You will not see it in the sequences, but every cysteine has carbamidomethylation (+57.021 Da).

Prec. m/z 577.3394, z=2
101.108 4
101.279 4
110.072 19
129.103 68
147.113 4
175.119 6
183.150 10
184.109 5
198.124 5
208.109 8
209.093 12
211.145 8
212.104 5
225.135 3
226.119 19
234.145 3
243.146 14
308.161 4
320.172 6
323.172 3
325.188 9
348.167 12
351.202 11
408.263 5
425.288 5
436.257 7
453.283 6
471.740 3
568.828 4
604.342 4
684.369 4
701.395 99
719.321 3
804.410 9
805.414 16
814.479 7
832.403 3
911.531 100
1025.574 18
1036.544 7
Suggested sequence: KNPLPSAGTLR (prob. 0.99)
Precursor mass error: +2.4 ppm | Share of listed intensity explained: 65% | Bond coverage: 6 of 10 | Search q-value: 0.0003 | Observed mass: 1152.664 Da | Specificity: one end was not made by the enzyme
Peak annotations:
a1: 101.108
y1: 175.119
int. PL-CO: 183.150
int. NP-CO: 184.109
int. PL: 211.145
int. NP: 212.104
b2-H2O: 225.135
b2-NH3: 226.119
b2: 243.146
b3-NH3: 323.172
int. NPL: 325.188
y7(2+): 351.202
a4: 425.288
b4-NH3: 436.257
b4: 453.283
precursor-NH3(2+): 568.828
y6: 604.342
y7-NH3: 684.369
y7: 701.395
y8: 814.479
y9: 911.531
y10: 1025.574

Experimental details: Sample organism: Actinia fragacea. Digestion enzyme: trypsin. Peptides were fragmented with HCD and the spectra were recorded on Q Exactive HF.